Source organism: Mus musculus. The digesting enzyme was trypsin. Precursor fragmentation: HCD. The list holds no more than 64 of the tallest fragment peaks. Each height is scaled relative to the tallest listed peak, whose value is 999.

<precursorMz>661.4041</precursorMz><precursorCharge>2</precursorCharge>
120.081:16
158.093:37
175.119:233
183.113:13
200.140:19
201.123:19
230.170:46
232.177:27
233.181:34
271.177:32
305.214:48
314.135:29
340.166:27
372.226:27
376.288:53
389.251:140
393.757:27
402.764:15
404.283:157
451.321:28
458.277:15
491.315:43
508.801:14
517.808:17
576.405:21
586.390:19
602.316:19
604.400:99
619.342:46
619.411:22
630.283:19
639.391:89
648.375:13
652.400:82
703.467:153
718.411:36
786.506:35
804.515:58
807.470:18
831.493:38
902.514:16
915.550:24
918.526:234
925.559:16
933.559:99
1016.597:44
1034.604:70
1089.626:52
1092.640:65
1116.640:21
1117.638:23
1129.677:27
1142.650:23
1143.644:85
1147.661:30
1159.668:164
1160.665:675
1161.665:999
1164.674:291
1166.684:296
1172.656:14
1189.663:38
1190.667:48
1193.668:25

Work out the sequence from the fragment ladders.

Given a precursor m/z of 661.4041 and a charge of 2+, the neutral mass equals 1320.794 Da.

y series read C-terminus first; origin at water plus a proton (19.018):
y1 175.119: +156.101 = R
y3 389.251: +214.132 = perhaps L/I + T (order unknown)
y5 619.342: +230.091 = perhaps E + T, or M + V (order unknown)
y6 718.411: +99.069 = V
y7 831.493: +113.082 = L/I
y8 918.526: +87.033 = S
The last y ion falls 403.27 short of MH+, which corresponds to V with the terminal +304.21

With a proton (1.007) as the starting point, the b ladder from the N-terminus reads:
b1 404.283: +403.276 = V with the terminal +304.21
b2 491.315: +87.032 = S
b3 604.400: +113.085 = L/I
b4 703.467: +99.067 = V
b5 804.515: +101.048 = T
b6 933.559: +129.044 = E
b7 1034.604: +101.045 = T
Interval from the last b ion to the full peptide (MH+ less H2O): 269.19 = perhaps L/I + R (order unknown)

b 1034.604 plus y 175.119 differs from the neutral mass plus two protons by 113.09 = L/I

(tmtpro)-VSLVTETLR matches; calculated mass 1320.794 Da. The steps do not tell L from I, so the letters chosen there are not shown by the ladders.

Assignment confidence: confident
Identified fragments: 918.53 is y8 | 175.12 is y1 | 404.28 is b1 | 703.47 is b4 | 389.25 is y3 | 604.40 is b3 | 933.56 is b6 | 652.40 is prec-18(2+) | 1034.60 is b7 | 804.52 is b5 | 376.29 is a1 | 305.21 is whole tag | 619.34 is y5 | 1016.60 is b7-18 | 491.32 is b2 | 831.49 is y7 | 158.09 is y1-17 | 718.41 is y6 | 786.51 is b5-18 | 271.18 is y2-17 | 372.23 is y3-17 | 1129.68 is b8-18 | 915.55 is b6-18 | 576.41 is a3 | 586.39 is b3-18 | 602.32 is y5-17